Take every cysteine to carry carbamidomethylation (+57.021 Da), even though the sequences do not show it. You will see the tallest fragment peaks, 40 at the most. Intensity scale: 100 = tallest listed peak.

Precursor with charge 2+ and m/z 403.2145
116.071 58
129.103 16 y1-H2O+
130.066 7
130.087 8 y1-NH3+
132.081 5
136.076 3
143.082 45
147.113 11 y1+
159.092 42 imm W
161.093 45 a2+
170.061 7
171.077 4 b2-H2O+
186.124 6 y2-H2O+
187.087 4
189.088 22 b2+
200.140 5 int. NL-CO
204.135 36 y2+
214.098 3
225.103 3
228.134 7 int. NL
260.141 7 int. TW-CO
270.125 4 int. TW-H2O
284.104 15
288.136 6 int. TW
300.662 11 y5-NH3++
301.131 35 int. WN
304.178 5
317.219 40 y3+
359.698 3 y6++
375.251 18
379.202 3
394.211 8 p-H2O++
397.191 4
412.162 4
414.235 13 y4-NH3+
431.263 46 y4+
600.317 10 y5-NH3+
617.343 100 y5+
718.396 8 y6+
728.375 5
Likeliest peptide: STWNLGK - confident, 99%
PTMs: none | Mass error: +1.8 ppm | Protein: Peptidyl-prolyl cis-trans isomerase FKBP9 (FKBP9, O95302) | Species: Homo sapiens | Measured neutral mass: 804.414 Da | Order taken from the database: none

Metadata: Origin (species): Homo sapiens. Fragment ions were generated by HCD.